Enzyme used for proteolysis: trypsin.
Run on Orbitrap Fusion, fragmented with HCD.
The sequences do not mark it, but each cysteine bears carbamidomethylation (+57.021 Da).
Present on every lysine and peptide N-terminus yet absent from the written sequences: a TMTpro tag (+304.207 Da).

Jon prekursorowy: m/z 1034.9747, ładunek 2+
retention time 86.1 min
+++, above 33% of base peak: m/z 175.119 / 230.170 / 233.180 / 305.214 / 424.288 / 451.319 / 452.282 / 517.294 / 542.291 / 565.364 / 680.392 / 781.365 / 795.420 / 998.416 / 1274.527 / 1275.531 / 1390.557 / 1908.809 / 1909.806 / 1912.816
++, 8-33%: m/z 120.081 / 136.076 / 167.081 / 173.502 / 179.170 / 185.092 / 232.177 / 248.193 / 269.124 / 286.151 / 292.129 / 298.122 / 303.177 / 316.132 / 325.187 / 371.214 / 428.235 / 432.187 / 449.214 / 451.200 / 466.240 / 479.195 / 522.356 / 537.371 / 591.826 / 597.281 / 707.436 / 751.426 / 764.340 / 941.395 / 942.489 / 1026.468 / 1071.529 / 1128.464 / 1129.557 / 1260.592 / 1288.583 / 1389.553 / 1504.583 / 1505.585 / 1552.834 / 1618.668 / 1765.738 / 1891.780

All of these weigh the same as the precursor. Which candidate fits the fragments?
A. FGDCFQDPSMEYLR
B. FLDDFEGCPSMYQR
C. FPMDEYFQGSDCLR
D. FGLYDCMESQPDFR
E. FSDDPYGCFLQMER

Candidate B: FLDDFEGCPSMYQR. b and y ions that find a matching peak: 3 for A, 17 for B, 4 for C, 2 for D and 2 for E.

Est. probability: 99%
What each peak is:
120.081  imm(F)
136.076  imm(Y)
167.081  internal PS-H2O
175.119  y1
185.092  internal PS
286.151  y2-NH3
292.129  internal YQ
298.122  internal PSM-H2O
303.177  y2
305.214  whole tag
316.132  internal PSM
424.288  a1
449.214  y3-NH3
452.282  b1
466.240  y3
479.195  internal PSMY
537.371  a2
565.364  b2
597.281  y4
680.392  b3
764.340  y6-NH3
781.365  y6
795.420  b4
941.395  y7
942.489  b5
998.416  y8
1026.468  p-NH3++
1071.529  b6
1260.592  a8
1274.527  y10
1288.583  b8
1389.553  y11
1504.583  y12
1505.585  y12 M+1